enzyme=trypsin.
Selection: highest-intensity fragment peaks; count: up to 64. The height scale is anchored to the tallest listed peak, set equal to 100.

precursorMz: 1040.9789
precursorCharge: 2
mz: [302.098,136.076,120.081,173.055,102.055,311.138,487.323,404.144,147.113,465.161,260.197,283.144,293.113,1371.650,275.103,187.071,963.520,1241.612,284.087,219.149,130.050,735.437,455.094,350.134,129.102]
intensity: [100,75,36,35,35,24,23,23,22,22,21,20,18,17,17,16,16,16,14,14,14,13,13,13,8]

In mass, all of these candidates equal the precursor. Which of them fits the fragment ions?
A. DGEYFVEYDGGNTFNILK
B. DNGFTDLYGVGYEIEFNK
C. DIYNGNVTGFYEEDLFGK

DGEYFVEYDGGNTFNILK, labeled A.

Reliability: 99%
Fragment annotation: 102.055: immonium E | 120.081: immonium F | 129.102: y1-H2O+ | 136.076: immonium Y | 147.113: y1+ | 173.055: b2+ | 187.071: internal GE | 260.197: y2+ | 275.103: internal EY-H2O | 283.144: internal YF-CO | 284.087: b3-H2O+ | 293.113: internal EY | 302.098: b3+ | 311.138: internal YF | 350.134: internal GEY | 465.161: b4+ | 487.323: y4+ | 735.437: y6+ | 963.520: y9+ | 1241.612: y11+